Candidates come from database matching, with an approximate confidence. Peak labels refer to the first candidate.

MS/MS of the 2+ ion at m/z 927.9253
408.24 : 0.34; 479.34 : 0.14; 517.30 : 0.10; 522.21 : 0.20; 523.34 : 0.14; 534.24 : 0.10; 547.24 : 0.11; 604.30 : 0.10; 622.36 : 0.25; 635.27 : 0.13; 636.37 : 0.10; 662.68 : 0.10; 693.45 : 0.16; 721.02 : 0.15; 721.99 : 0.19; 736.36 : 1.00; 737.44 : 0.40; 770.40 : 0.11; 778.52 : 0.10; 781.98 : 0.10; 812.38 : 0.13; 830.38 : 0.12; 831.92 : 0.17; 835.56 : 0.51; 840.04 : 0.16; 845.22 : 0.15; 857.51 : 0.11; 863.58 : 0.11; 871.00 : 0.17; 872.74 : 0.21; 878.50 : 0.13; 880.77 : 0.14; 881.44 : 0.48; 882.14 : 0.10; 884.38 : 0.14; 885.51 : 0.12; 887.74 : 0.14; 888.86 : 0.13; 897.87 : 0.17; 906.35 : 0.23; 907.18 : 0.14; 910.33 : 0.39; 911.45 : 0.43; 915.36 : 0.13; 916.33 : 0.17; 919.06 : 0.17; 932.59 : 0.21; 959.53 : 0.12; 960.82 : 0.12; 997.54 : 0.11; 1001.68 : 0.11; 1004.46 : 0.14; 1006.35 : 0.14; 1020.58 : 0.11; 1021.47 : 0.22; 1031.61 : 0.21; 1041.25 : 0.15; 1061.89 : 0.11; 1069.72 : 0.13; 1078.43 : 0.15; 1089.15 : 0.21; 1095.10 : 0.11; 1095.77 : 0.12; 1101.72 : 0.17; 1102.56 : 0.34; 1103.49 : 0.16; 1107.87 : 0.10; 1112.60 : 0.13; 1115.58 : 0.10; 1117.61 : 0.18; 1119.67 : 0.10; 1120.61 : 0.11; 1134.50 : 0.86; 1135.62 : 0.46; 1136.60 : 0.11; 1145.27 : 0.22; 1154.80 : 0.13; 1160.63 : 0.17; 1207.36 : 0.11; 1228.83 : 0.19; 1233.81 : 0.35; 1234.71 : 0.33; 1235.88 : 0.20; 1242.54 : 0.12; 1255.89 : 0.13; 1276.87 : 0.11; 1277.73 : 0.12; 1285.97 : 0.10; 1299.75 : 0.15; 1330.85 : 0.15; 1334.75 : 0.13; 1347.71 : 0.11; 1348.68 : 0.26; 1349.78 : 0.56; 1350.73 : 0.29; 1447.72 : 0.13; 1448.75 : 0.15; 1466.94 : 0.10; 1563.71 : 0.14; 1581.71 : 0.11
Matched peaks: 736.36: y_6; 1134.50: y_10; 835.56: y_7; 1135.62: y_10 13C; 737.44: y_6 13C; 1233.81: y_11; 408.24: b_3; 1102.56: b_10-NH3; 1234.71: y_11 13C; 1348.68: y_12; 622.36: b_5; 906.35: y_8; 522.21: y_4; 919.06: parent-H2O^2; 693.45: a_6; 1103.49: b_10-NH3 13C; 479.34: a_4; 907.18: y_8 13C; 635.27: y_5; 1447.72: y_13; 1020.58: y_9 or b_9; 781.98: y_14^2; 1119.67: b_10; 604.30: b_5-H2O
Leading candidate: YEDVDVNNAVTLMDEK [0.99]
Modifications: none
Elemental formula: C78H123N19O31S
Calculated monoisotopic mass: 1853.8353 Da
Precursor mass error: +0.4 ppm
Share of listed intensity explained: 37%
Order not fixed by the main ion series: Y1-E2, M13-K16

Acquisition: Species listed for the study: Bathymodiolus thermophilus and Bathymodiolus azoricus. Conditions of this sample: material: gill tissue. Digestion: trypsin. Fragments were measured at unit resolution, so match them within 0.5 m/z.